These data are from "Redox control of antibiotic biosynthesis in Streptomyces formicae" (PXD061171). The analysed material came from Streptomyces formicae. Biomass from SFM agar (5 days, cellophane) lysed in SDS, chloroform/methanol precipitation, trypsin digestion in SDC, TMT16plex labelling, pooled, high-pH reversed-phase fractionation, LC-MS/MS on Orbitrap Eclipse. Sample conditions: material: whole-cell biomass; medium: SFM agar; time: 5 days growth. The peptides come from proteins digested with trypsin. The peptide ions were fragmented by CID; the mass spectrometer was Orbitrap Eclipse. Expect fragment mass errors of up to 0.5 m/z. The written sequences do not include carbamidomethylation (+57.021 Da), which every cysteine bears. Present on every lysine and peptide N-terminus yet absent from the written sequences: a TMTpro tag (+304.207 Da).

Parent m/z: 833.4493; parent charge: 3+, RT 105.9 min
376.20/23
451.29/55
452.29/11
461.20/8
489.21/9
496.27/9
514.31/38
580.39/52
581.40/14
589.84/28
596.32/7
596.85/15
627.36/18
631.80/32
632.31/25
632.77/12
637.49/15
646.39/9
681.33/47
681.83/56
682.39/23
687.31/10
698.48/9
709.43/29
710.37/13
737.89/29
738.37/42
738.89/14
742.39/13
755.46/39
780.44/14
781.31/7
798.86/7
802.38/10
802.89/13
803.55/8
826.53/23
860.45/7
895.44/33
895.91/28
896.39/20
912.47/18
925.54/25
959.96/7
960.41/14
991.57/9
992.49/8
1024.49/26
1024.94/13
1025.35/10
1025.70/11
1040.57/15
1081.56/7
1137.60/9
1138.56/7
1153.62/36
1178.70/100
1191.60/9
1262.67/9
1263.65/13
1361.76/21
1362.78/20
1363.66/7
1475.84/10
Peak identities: y1 = 451.29, y1 isotope = 452.29, y2 = 580.39, y2 isotope = 581.40, b8^2 = 596.32, b9^2 = 631.80, b10^2 = 681.83, y3 = 709.43, y3 isotope = 710.37, b11^2 = 738.37, y4 = 780.44, y4 isotope = 781.31, b12^2 = 802.38, y5 = 895.44, b15^2 = 959.96, b6 = 991.57, y6 = 1024.49, y7 = 1137.60, y7 isotope = 1138.56, b8 = 1191.60, b9 = 1262.67, b10 = 1361.76, b10 isotope = 1362.78
Proposed peptide: LSMQQVAEAVIEDAEEK (0.99)
Mods: only the fixed ones
Chemical formula: C95[13C]14H182N22[15N]4O37S
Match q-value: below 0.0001
Source protein: Transcriptional regulatory protein PdtaR (KY5_1969c, A0A291Q683)
Location: 205-221
Organism: Streptomyces formicae
Measured neutral mass: 2497.326 Da
Residues the ladder does not order: L1-V6, A7-E8